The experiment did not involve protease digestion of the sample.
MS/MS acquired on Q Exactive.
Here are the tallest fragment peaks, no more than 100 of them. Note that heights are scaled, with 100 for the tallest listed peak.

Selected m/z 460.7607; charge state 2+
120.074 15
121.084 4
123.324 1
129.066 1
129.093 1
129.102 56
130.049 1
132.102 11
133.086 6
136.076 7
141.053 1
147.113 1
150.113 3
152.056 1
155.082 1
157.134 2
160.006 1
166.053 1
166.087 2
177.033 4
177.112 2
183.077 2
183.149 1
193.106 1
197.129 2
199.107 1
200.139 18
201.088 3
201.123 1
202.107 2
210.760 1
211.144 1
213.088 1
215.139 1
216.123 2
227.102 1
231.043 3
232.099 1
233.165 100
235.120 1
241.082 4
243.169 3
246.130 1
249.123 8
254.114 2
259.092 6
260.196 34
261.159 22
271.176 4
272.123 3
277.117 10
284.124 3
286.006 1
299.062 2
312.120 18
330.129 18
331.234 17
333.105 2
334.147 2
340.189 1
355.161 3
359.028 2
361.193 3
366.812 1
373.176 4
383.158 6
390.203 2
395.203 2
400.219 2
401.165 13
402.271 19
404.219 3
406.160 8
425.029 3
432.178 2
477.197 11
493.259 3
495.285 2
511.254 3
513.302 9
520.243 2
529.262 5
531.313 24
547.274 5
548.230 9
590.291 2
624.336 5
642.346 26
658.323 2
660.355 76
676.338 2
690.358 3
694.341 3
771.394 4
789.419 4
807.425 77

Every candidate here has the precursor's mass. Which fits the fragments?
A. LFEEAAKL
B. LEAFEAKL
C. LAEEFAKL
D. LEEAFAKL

A, LFEEAAKL.

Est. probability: 99%
Fragment matches:
| m/z | ion |
|---|---|
| 233.165 | a2+ |
| 807.425 | y7+ |
| 660.355 | y6+ |
| 260.196 | y2+ |
| 642.346 | y6-H2O+ |
| 531.313 | y5+ |
| 261.159 | b2+ |
| 402.271 | y4+ |
| 200.139 | int. AK |
| 330.129 | int. EEA |
| 312.120 | int. EEA-H2O |
| 331.234 | y3+ |
| 401.165 | int. EEAA |
| 477.197 | int. FEEA |
| 132.102 | y1+ |
| 277.117 | int. FE |
| 513.302 | y5-H2O+ |
| 249.123 | int. FE-CO |
| 406.160 | int. FEE |
| 259.092 | int. EE |
| 241.082 | int. EE-H2O |
| 789.419 | b7+ |
| 271.176 | int. AAK |
| 243.169 | y2-NH3+ |
| 404.219 | y7++ |
| 272.123 | int. EAA |
| 201.088 | int. EA |
| 254.114 | int. EAA-H2O |
| 400.219 | int. EAAK |
| 390.203 | b3+ |
| 183.077 | int. EA-H2O |